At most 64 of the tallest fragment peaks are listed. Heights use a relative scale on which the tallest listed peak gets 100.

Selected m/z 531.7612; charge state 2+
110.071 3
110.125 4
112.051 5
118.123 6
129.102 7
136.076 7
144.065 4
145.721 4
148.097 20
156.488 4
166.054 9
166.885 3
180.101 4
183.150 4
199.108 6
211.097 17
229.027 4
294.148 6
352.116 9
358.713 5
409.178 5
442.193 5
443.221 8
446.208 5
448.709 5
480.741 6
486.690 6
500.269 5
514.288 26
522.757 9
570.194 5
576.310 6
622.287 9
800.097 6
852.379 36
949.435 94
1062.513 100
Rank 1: LPTENVDKM(ox)
Chance of being right: 0.99
Modified residues: oxidation on M9
Formula: C44H75N11O17S
Error: +1.4 ppm
Share of listed intensity explained: 59%
Backbone bonds with an ion: 6 of 8
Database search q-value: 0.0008
Source protein: TRPM8 channel-associated factor 1 (TCAF1, Q9Y4C2)
Order taken from the database: T3-E4, N5-V6
Fragment annotation:
* 166.054 = y1
* 183.150 = a2
* 294.148 = y2
* 409.178 = y3
* 442.193 = int(PTEN)
* 522.757 = precursor-H2O^2
* 622.287 = y5
* 852.379 = y7
* 949.435 = y8
* 1062.513 = precursor

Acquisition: In terms of species, the sample is from Homo sapiens. Recorded for this sample: material: primary tumor tissue (rectum); clinical group: rectum adenocarcinoma; extract: HLA class I peptides (W6/32 immunoprecipitation). The analysis was done without digesting the sample with a protease. The peptides were measured on Orbitrap Ascend.